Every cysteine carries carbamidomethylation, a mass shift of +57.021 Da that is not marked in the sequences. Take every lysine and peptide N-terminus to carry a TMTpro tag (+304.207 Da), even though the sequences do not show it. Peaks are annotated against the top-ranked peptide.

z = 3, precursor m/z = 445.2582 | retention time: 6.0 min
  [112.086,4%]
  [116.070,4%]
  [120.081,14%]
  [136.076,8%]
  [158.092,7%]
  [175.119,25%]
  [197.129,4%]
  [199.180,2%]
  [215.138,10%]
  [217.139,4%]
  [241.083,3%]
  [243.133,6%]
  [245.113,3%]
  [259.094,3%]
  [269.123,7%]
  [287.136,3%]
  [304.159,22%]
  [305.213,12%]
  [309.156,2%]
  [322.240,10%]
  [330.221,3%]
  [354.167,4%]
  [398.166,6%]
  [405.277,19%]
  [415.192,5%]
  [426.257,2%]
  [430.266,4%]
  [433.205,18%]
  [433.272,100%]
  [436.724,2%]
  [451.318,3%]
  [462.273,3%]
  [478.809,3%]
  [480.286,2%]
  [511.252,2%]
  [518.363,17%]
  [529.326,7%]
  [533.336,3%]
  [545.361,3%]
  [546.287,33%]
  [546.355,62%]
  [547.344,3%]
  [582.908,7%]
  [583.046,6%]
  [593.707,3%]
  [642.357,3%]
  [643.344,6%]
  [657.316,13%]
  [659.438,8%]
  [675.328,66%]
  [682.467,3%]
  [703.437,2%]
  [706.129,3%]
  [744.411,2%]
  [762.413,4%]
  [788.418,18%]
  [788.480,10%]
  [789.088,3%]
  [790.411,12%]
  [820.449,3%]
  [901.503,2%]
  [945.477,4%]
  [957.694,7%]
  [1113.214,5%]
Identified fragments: 175.119 y1+ | 304.159 y2+ | 433.205 y3+ | 546.287 y4+ | 675.328 y5+ | 788.418 y6+ | 901.503 y7+ | 433.272 b1+ | 546.355 b2+ | 659.438 b3+ | 788.480 b4+ | 158.092 y1-NH3+ | 287.136 y2-NH3+ | 415.192 y3-H2O+ | 657.316 y5-H2O+ | 529.326 b2-NH3+ | 405.277 a1+ | 518.363 a2+ | 215.138 internal LE-CO | 241.083 internal EE-H2O | 243.133 internal LE | 259.094 internal EE | 112.086 Imm-R-NH3 | 305.213 cleaved tag
Possible identities:
1. QILELEER (secure, 99%)
Mods: only the fixed ones
Calculated mass: 1332.7574 Da
Precursor error: -3.4 ppm
Matched intensity: 72%
Bond coverage: 7 of 7
Residues whose order the peaks leave open: none

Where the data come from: Derived from Homo sapiens. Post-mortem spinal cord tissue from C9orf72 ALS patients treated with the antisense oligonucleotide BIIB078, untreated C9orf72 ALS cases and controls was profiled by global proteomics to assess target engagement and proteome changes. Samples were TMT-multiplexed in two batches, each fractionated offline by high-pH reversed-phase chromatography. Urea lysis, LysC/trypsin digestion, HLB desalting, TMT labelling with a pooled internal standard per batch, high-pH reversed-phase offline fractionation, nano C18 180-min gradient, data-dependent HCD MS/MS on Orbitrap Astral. Experimental condition: run type: fraction series; material: spinal cord tissue; extract: high-pH reversed-phase peptide fraction; fraction: 57. Digestion protease: trypsin. Recorded with HCD fragmentation (instrument: Orbitrap Astral).